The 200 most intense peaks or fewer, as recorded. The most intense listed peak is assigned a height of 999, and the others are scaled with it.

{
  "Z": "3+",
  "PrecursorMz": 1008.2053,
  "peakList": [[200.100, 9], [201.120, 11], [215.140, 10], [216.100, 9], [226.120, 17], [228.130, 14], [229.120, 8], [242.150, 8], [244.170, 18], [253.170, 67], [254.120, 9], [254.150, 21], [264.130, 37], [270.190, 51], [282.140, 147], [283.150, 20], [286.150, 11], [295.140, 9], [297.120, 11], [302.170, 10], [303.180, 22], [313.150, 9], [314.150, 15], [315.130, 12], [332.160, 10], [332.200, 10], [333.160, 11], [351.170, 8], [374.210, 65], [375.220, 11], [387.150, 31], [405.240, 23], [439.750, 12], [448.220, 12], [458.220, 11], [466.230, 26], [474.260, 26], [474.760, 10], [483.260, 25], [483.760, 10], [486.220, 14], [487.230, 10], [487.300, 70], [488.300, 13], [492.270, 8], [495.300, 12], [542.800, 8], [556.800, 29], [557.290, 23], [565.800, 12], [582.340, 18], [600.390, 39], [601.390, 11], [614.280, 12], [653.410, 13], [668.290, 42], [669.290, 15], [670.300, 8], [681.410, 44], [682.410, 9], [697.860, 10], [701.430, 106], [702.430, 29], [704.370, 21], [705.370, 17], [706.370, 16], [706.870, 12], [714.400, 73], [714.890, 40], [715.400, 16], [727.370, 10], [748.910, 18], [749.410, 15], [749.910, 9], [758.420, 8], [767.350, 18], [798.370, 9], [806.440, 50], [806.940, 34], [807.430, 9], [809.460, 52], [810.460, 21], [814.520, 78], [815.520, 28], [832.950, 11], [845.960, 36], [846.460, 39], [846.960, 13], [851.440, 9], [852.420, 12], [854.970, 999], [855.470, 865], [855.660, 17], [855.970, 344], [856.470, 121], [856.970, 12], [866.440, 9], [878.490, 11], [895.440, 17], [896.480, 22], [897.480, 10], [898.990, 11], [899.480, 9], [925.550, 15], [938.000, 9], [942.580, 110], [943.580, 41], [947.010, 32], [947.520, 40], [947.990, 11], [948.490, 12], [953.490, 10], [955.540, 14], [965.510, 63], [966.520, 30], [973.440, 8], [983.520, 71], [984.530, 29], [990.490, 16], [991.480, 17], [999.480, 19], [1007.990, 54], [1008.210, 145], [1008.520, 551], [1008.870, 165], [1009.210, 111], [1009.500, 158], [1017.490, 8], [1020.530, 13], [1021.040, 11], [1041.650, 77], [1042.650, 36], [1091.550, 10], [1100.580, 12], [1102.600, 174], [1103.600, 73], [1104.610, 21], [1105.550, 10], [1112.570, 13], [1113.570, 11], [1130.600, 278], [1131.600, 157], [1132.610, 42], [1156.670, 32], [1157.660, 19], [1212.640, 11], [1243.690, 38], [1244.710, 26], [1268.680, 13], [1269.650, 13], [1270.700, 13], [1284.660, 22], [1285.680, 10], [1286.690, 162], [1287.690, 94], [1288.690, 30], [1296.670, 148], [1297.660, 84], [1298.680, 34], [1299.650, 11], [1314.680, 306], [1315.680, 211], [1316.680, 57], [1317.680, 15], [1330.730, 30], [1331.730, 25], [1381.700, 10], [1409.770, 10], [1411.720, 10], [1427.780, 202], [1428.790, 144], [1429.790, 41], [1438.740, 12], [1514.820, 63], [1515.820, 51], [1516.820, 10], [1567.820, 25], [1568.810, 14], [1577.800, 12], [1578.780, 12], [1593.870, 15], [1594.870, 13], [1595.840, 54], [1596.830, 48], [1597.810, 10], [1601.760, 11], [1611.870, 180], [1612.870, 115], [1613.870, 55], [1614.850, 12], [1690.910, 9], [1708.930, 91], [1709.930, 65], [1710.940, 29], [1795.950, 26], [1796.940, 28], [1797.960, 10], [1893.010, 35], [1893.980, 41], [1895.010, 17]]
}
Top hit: LRPQSVQSSFPSPPSPSSDVQLTILAQR
Estimated confidence: firm
Elemental formula: C132H216N38O43 | Monoisotopic mass: 3021.5883 Da | Precursor error: +1.9 ppm | Share of listed intensity explained: 77% | Backbone bonds with an ion: 24 of 27
Explained peaks: 215.140 int LT; 216.100 int QS; 226.120 int PQ; 242.150 int QL; 253.170 b2-NH3; 270.190 b2; 286.150 y2-NH3; 295.140 int PQS-H2O; 303.180 y2; 313.150 int PQS; 314.150 int SFP-H2O; 332.160 int SFP; 332.200 b6-H2O++; 374.210 y3; 387.150 int PSSD; 405.240 b7++; 439.750 b8-H2O++; 466.230 int PSPPS; 483.260 b9-H2O++; 483.760 b9-H2O++ isotope; 486.220 int PSSDV; 487.300 y4; 488.300 y4 isotope; 492.270 b9++; 495.300 b4; 556.800 b10-H2O++; 557.290 b10-NH3++; 565.800 b10++; 582.340 b5; 600.390 y5; 601.390 y5 isotope; 614.280 int PSSDVQ; 653.410 a6; 681.410 b6; 682.410 b6 isotope; 697.860 b13-NH3++; 701.430 y6; 702.430 y6 isotope; 714.400 y13++; 748.910 y14-H2O++; 749.410 y14-H2O++ isotope; 749.910 y14-H2O++ 2nd isotope; 806.440 y15++; 806.940 y15++ isotope; 809.460 b7; 810.460 b7 isotope; 814.520 y7; 815.520 y7 isotope; 845.960 y16-H2O++; 846.460 y16-H2O++ isotope; 846.960 y16-H2O++ 2nd isotope; 854.970 y16++; 855.470 y16++ isotope; 855.970 y16++ 2nd isotope; 856.470 y16++ 3rd isotope; 878.490 b8-H2O; 896.480 b8; 897.480 b8 isotope; 925.550 y8-NH3; 938.000 y18-H2O++; 942.580 y8; 943.580 y8 isotope; 947.010 y18++; 947.520 y18++ isotope; 955.540 a9; 965.510 b9-H2O; 966.520 b9-H2O isotope; 983.520 b9; 984.530 b9 isotope; 991.480 b19++; 1008.210 p+++; 1020.530 y19++; 1021.040 y19++ isotope; 1041.650 y9; 1042.650 y9 isotope; 1102.600 a10; 1103.600 a10 isotope; 1104.610 a10 2nd isotope; 1112.570 b10-H2O; 1113.570 b10-H2O isotope; 1130.600 b10; 1131.600 b10 isotope; 1132.610 b10 2nd isotope; 1156.670 y10; 1212.640 y23-NH3++; 1243.690 y11; 1268.680 b24++; 1286.690 a12; 1287.690 a12 isotope; 1288.690 a12 2nd isotope; 1296.670 b12-H2O; 1314.680 b12; 1315.680 b12 isotope; 1316.680 b12 2nd isotope; 1317.680 b12 3rd isotope; 1330.730 y12; 1331.730 y12 isotope; 1409.770 y13-H2O; 1411.720 b13; 1427.780 y13; 1428.790 y13 isotope; 1429.790 y13 2nd isotope; 1514.820 y14; 1515.820 y14 isotope; 1516.820 y14 2nd isotope; 1567.820 a15; 1568.810 a15 isotope; 1577.800 b15-H2O; 1578.780 b15-NH3; 1593.870 y15-H2O; 1594.870 y15-H2O isotope; 1595.840 b15; 1596.830 b15 isotope; 1611.870 y15; 1612.870 y15 isotope; 1613.870 y15 2nd isotope; 1690.910 y16-H2O; 1708.930 y16; 1709.930 y16 isotope; 1710.940 y16 2nd isotope; 1795.950 y17; 1796.940 y17 isotope; 1893.010 y18

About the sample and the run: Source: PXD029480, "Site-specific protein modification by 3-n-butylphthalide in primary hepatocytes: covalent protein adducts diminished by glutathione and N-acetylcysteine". Source species: Rattus norvegicus. Digestion was done with trypsin. The experiment used Q Exactive HF-X as its mass spectrometer.